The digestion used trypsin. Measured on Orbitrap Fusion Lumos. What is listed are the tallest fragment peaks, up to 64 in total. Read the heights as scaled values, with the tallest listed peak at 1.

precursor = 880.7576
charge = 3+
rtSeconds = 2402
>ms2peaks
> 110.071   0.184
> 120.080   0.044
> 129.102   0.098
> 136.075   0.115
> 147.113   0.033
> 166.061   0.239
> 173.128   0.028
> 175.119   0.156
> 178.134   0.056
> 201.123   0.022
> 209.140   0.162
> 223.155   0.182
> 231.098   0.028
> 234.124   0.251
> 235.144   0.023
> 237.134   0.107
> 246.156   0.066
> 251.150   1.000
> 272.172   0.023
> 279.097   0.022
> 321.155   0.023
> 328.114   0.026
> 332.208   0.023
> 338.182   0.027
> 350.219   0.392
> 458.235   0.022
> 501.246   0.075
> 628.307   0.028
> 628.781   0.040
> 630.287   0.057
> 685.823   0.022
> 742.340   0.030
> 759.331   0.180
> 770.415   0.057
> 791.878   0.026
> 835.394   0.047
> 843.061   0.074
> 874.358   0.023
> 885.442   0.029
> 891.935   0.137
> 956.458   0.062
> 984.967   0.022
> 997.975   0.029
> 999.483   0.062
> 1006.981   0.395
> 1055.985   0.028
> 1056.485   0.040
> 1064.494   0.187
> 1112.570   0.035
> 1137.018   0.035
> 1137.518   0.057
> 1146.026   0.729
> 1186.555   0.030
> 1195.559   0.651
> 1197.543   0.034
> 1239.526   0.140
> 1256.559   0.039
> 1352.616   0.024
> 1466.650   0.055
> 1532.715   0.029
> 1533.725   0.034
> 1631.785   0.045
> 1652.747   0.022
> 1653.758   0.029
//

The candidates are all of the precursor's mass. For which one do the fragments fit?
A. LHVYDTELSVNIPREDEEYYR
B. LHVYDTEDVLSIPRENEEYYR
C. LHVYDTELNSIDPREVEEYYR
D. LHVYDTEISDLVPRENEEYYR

Option A, LHVYDTELSVNIPREDEEYYR. Matched b and y ion counts: 20 for A, 14 for B, 15 for C and 16 for D.

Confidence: 99%
Ion assignments: 110.071 is imm. H, 136.075 is imm. Y, 173.128 is int(LS-CO), 175.119 is y1, 201.123 is int(LS), 209.140 is int(HV-CO), 223.155 is a2, 231.098 is int(TE), 237.134 is int(HV), 251.150 is b2, 279.097 is int(YD), 321.155 is y2-NH3, 332.208 is b3-H2O, 338.182 is y2, 350.219 is b3, 501.246 is y3, 628.307 is b5, 628.781 is y9²⁺, 630.287 is y4, 742.340 is y11²⁺, 759.331 is y5, 791.878 is y12²⁺, 835.394 is y13²⁺, 843.061 is y20³⁺, 874.358 is y6, 891.935 is y14²⁺, 956.458 is y15²⁺, 997.975 is y16-H2O²⁺, 1006.981 is y16²⁺, 1055.985 is y17-NH3²⁺, 1056.485 is y17-NH3²⁺ isotope, 1064.494 is y17²⁺, 1137.018 is y18-H2O²⁺, 1137.518 is y18-NH3²⁺, 1146.026 is y18²⁺, 1186.555 is y19-H2O²⁺, 1195.559 is y19²⁺, 1239.526 is y9-NH3, 1256.559 is y9, 1352.616 is y10-NH3, 1466.650 is y11-NH3, 1652.747 is y13-NH3, 1653.758 is y13-NH3 isotope